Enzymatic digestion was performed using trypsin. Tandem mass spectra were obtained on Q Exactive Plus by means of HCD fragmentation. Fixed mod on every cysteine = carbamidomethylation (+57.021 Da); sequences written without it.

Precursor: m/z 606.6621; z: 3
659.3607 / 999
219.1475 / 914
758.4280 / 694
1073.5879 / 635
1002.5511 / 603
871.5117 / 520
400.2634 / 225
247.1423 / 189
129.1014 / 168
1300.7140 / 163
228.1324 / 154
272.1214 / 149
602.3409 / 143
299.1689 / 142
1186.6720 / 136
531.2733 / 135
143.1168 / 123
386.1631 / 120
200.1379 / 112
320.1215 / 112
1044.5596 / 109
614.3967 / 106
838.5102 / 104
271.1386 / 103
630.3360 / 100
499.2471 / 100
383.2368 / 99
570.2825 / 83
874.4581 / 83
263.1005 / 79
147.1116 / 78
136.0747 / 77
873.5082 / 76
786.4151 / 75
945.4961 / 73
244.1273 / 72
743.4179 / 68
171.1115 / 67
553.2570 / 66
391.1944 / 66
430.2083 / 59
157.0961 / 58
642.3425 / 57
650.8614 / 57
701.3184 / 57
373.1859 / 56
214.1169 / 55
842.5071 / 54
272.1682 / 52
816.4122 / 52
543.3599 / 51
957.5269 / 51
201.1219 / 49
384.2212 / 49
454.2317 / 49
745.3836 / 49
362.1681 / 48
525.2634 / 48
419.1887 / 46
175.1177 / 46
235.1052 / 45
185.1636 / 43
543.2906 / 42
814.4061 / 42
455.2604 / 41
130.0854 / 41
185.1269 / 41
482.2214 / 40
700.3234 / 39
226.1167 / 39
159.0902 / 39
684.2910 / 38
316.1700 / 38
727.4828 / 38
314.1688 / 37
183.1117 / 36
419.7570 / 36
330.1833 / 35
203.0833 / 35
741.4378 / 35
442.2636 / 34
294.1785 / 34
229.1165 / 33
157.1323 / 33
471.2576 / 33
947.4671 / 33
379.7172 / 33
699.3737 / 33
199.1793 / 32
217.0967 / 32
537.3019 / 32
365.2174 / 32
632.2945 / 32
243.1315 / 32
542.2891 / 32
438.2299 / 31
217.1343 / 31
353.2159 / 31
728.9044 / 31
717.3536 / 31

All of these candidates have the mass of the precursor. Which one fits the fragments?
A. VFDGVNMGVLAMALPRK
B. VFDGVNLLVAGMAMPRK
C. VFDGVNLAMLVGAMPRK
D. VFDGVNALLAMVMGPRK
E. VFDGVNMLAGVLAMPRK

C; VFDGVNLAMLVGAMPRK. Matched ions (b and y): 11 for A, 16 for B, 23 for C, 13 for D and 14 for E.

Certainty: 99%
Peaks accounted for: y1 147.1116, y3 400.2634, y5 602.3409, y6 659.3607, y6++ 330.1833, y7 758.4280, y7++ 379.7172, y8 871.5117, y9 1002.5511, y10 1073.5879, y10++ 537.3019, y11 1186.6720, y12 1300.7140, y12++ 650.8614, y14++ 728.9044, y15++ 786.4151, b2 247.1423, b3 362.1681, b4 419.1887, b6 632.2945, b7 745.3836, b8 816.4122, b9 947.4671, y1-H2O 129.1014, y1-NH3 130.0854, y3-NH3 383.2368, a2 219.1475, a4 391.1944, int(GV) 157.0961, int(LA-CO) 157.1323, int(LA) 185.1269, int(NL-CO) 200.1379, int(AM) 203.0833, int(VN) 214.1169, int(NL) 228.1324, int(FD-CO) 235.1052, int(FD) 263.1005, int(GVN) 271.1386, int(DGV) 272.1214, int(NLA) 299.1689, int(FDG) 320.1215, int(GVNL) 384.2212, int(DGVN) 386.1631, int(NLAM) 430.2083